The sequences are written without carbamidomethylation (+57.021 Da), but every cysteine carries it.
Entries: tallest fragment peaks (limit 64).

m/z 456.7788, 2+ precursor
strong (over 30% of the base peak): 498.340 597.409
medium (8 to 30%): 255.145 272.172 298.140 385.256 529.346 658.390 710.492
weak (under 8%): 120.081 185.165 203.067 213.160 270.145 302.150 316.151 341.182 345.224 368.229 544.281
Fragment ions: y2 +PR 272.172; y3 +L 385.256; y4 +L 498.340; y5 +V 597.409; y6 +L 710.492; b2 +DS 203.067; b3 +L 316.151; y2-NH3 255.145; y3-NH3 368.229; b3-H2O 298.140; int. LV-CO 185.165; int. LV 213.160
Proposed peptide: DSLVLLPR (confident, 99%)
Mods: none; Chemical formula: C41H73N11O12; Calculated monoisotopic mass: 911.5440 Da; Bonds covered: 5 of 7; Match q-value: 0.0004; From protein: Laminin subunit beta-2 (LAMB2, P55268); Protein positions: 716-723; Neutral mass: 911.543 Da; Termini: one end was not made by the enzyme; Stretches of unproven order: D1-S2, P7-R8

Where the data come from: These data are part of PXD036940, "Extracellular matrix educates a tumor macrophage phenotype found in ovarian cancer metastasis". Sample origin: Homo sapiens. Conditions of this sample: clinical group: ovarian cancer metastasis; extract: ECM enrichment, urea solubilization, trypsin digest. Enzymatic digestion was performed using trypsin. MS/MS acquired on Q Exactive.